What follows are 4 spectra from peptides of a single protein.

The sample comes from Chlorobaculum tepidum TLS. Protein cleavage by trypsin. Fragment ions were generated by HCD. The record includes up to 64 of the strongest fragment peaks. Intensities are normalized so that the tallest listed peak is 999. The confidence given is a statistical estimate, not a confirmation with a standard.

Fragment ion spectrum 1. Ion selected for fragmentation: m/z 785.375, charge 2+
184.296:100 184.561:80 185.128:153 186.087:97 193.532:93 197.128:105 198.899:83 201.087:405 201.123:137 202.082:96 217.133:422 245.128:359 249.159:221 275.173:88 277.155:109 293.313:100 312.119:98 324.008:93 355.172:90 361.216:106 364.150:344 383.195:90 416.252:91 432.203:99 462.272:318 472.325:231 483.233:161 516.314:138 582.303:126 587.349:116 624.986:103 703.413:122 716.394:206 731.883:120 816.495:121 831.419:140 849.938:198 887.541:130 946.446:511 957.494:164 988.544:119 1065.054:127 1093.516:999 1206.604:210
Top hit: AEYLFDDEDALIR
Posterior probability: 99%
Could also be: nothing close
Matched peaks: b2 201.087 | b3 364.150 | y4 472.325 | y5 587.349 | y6 716.394 | y7 831.419 | y8 946.446 | y9 1093.516 | y10 1206.604

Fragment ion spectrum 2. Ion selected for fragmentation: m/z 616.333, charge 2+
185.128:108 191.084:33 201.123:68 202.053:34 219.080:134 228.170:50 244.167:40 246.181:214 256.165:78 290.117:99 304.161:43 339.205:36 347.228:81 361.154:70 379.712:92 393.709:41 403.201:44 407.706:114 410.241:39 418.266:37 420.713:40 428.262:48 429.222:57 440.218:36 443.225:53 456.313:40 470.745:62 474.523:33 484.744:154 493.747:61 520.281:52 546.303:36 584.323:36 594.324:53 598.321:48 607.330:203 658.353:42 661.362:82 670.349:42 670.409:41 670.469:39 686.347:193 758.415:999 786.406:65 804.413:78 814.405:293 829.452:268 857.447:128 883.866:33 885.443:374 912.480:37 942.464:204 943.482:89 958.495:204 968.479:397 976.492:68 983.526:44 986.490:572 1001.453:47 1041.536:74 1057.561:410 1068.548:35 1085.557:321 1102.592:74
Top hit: ASLREEQATVK
Posterior probability: 99%
Could also be: nothing close
Matched peaks: int. SL 201.123 | y2-H2O 228.170 | a3 244.167 | y2 246.181 | y3 347.228 | b7 2+ 407.706 | y4 418.266 | b4 428.262 | b8 2+ 443.225 | b9-H2O 2+ 484.744 | b9 2+ 493.747 | prec-H2O 2+ 607.330 | a6 658.353 | b6 686.347 | y7-H2O 786.406 | y7 804.413 | b7 814.405 | a8 857.447 | b8 885.443 | y8-NH3 943.482 | a9 958.495 | b9-H2O 968.479 | b9 986.490 | a10 1057.561 | b10 1085.557

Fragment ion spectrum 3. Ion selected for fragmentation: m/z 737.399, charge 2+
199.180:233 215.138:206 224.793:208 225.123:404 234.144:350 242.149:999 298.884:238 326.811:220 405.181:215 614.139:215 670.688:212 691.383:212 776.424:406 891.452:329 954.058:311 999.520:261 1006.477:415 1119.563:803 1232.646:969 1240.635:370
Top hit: LQILDDGRLTDSK
Posterior probability: 99%
Could also be: nothing close
Matched peaks: int. LT 215.138 | b2-NH3 225.123 | y2 234.144 | b2 242.149 | y7 776.424 | y8 891.452 | y9 1006.477 | y10 1119.563 | y11 1232.646

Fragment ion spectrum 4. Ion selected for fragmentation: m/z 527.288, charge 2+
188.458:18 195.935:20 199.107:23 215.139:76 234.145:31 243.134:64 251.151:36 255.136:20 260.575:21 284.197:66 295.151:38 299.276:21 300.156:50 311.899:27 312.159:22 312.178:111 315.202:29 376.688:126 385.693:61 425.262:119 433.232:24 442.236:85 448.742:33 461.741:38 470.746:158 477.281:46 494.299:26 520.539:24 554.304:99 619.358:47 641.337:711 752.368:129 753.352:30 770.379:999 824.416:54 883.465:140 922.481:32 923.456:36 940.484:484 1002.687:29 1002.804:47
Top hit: LGIESELHR
Posterior probability: 99%
Could also be: nothing close
Matched peaks: int. IE-CO 215.139 | int. IE 243.134 | int. LH 251.151 | b3 284.197 | y2-NH3 295.151 | int. GIE 300.156 | y2 312.178 | y6-H2O 2+ 376.688 | y6 2+ 385.693 | y3 425.262 | y7-H2O 2+ 433.232 | y7 2+ 442.236 | y8-H2O 2+ 461.741 | y8 2+ 470.746 | y4 554.304 | y5 641.337 | y6-H2O 752.368 | y6-NH3 753.352 | y6 770.379 | y7 883.465 | y8-H2O 922.481 | y8-NH3 923.456 | y8 940.484

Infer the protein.
Probable chaperone protein ClpB 1 (clpB1, Q8KG79).

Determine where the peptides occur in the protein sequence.
ASLREEQATVK (18-28), LGIESELHR (133-141), AEYLFDDEDALIR (192-204), LQILDDGRLTDSK (264-276).

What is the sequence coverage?
That is 46 of 438 residues, so 11%.